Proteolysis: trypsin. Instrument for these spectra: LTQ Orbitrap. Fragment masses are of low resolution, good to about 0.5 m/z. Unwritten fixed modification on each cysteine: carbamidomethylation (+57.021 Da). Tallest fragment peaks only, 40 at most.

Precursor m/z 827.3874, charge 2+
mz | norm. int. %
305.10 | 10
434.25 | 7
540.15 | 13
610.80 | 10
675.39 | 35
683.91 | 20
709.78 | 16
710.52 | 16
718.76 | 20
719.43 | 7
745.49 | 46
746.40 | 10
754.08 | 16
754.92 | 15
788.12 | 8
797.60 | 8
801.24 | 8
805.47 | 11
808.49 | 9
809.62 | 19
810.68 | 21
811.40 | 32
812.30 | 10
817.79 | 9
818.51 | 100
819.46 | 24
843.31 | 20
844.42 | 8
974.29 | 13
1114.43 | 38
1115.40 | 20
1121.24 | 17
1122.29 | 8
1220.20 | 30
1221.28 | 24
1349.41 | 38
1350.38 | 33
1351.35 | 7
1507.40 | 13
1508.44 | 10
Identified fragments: 305.10 y3 +SAK, 434.25 y4 +E, 843.31 y7 +YFV, 1114.43 y9 +RD, 683.91 y11^2 +HD, 540.15 b4, 811.40 b6 +RD, 974.29 b7 +Y, 1121.24 b8 +F, 1220.20 b9 +V, 610.80 b9^2, 1349.41 b10 +E, 675.39 b10^2, 718.76 b11^2 +S, 1507.40 b12 +A, 818.51 parent-H2O^2, 812.30 b6 13C, 844.42 y7 13C, 1115.40 y9 13C, 1122.29 b8 13C, 1221.28 b9 13C, 1350.38 b10 13C, 1508.44 b12 13C
Peptide call: WTHDRDYFVESAK
P(correct): 99%
Formula: C75H104N20O23; Calculated monoisotopic mass: 1652.7583 Da; Precursor error: +1.2 ppm; Matched intensity: 68%; Protein: D-xylose ABC transporter, periplasmic substrate-binding protein (Rpic_4913, B2UK96); Observed mass: 1652.760 Da